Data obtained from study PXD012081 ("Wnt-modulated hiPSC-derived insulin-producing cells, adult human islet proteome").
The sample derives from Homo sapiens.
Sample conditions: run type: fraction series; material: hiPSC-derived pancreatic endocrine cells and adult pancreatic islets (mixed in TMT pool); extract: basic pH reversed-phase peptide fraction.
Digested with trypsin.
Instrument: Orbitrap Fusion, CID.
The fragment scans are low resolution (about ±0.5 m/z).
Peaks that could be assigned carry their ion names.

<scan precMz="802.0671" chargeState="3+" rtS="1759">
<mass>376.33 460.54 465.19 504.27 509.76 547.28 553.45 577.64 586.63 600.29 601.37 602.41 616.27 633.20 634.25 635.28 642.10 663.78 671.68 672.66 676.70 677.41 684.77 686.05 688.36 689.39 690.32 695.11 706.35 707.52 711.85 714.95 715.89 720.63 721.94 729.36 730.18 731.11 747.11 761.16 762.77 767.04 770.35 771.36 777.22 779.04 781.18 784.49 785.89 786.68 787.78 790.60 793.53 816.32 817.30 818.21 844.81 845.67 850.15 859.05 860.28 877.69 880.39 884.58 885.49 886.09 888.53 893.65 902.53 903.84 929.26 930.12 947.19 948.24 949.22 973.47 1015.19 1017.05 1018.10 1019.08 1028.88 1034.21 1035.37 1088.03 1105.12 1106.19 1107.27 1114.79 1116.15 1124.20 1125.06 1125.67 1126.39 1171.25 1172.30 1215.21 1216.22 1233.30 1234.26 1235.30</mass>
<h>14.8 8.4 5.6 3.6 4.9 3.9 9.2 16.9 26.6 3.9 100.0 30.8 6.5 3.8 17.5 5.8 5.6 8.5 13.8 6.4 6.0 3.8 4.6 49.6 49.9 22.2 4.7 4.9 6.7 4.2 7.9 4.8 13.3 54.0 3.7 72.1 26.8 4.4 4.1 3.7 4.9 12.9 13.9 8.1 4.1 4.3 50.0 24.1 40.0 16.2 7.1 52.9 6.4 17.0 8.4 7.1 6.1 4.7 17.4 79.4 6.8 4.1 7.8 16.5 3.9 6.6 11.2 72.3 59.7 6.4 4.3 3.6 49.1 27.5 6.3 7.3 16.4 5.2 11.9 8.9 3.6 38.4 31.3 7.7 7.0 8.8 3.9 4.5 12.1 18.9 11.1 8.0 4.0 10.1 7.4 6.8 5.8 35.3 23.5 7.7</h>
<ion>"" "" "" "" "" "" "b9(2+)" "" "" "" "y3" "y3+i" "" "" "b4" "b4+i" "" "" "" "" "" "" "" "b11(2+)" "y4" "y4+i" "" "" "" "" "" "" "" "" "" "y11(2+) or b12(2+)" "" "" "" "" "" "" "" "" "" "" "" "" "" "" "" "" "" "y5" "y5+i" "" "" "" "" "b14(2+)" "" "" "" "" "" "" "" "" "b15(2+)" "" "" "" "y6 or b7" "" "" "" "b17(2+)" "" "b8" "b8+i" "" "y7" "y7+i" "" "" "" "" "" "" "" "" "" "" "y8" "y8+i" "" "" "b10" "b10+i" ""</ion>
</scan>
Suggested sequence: [TMT6plex]-TESSPSEASQHSMQSPQK[TMT6plex] (0.99)
Modified residues: a TMT 6/10/11-plex tag on the N-terminus and a TMT 6/10/11-plex tag on K18
Monoisotopic mass: 2403.1742 Da
Cleavages seen: 9 of 17
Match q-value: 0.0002
Taxon: Homo sapiens
Measured neutral mass: 2403.179 Da
Residues the ladder does not order: T1-S4, P5-A8, S12-M13, P16-Q17